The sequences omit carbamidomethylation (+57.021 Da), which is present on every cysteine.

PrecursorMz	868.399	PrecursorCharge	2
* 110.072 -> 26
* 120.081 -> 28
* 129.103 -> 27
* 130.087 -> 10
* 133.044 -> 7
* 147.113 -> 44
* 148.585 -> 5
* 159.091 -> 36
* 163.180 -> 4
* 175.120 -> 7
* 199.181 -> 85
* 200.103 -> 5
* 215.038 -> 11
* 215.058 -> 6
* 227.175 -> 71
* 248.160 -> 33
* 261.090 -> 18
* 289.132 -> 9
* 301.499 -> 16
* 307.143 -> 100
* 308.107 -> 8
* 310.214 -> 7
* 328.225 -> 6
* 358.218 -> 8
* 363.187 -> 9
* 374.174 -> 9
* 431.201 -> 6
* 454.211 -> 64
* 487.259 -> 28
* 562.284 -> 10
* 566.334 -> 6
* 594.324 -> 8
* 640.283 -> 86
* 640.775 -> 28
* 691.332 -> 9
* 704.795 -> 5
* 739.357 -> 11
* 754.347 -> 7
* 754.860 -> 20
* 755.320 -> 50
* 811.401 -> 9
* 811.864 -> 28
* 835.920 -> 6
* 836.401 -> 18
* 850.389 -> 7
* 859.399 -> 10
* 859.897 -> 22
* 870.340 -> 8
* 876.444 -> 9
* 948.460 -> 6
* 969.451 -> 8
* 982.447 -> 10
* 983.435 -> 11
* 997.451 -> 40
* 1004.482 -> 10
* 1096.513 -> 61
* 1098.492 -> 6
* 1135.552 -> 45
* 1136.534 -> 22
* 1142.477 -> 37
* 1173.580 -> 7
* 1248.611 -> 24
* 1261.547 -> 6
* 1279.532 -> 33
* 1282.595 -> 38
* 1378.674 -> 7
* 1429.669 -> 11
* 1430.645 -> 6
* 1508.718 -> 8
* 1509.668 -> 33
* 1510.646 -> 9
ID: ILTEHCNEVWFCK
Chance of being right: 99%
Formula: C77H114N20O22S2 | Cleavages seen: 11 of 12 | Observed mass: 1734.783 Da | Peptide ends: one end was not made by the enzyme
Fragment matches:
ion	m/z
y2	307.143
y4	640.283
a2	199.181
b2	227.175
y3	454.211
b9	1096.513
y11++	755.320
y1	147.113
b8	997.451
b10	1282.595
y8	1142.477
imm W	159.091
y9	1279.532
imm F	120.081
y12++	811.864
y1-H2O	129.103
imm H	110.072
prec-NH3++	859.897
b11	1429.669
y5	739.357
y7	982.447
prec-H2O++	859.399
y1-NH3	130.087
y2-H2O	289.132
FC internal	308.107
a8	969.451
b5	594.324
imm C(cam)	133.044
b6	754.347
b7-H2O	850.389
b3-H2O	310.214
b3	328.225
a5	566.334
y9-H2O	1261.547
y10++	704.795

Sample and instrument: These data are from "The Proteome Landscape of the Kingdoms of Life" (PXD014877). The sample: organism: Gallus gallus; fraction: high-pH fraction 7. The digest was prepared with trypsin. Instrument: Q Exactive (fragmentation by HCD).